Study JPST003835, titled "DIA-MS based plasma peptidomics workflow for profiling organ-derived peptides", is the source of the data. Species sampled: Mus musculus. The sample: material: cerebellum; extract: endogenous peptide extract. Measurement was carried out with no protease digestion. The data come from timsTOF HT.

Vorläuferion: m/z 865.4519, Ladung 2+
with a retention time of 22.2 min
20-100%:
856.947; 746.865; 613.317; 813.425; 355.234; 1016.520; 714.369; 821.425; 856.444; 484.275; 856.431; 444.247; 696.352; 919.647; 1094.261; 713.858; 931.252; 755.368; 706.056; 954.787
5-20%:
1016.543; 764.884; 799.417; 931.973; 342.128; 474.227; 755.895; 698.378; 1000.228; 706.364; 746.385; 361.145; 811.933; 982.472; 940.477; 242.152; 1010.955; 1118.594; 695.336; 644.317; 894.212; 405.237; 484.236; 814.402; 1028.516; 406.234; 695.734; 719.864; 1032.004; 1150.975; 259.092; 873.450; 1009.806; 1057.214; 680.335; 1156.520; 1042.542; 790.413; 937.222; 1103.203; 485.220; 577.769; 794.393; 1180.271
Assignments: 405.237 -> y(4), 1016.520 -> y(9), 242.152 -> b(2) +QL, 355.234 -> b(3) +L, 484.275 -> b(4) +E, 613.317 -> b(5) +E, 714.369 -> b(6) +T, 940.477 -> b(8) +PE, 713.858 -> b(12)^2, 696.352 -> b(6)-18, 794.393 -> b(7)-17, 755.368 -> b(13)-18^2, 811.933 -> b(14)-18^2, 856.444 -> precursor-18^2, 856.947 -> precursor-17^2, 444.247 -> int. QTTI
Peptide call: QLLEETPEEKQTTIA (high, 98%)
Modifications: none
Chemical formula: C74H124N18O29
Monoisotopic mass: 1728.8782 Da
Bond coverage: 8 of 14
Observed mass: 1728.889 Da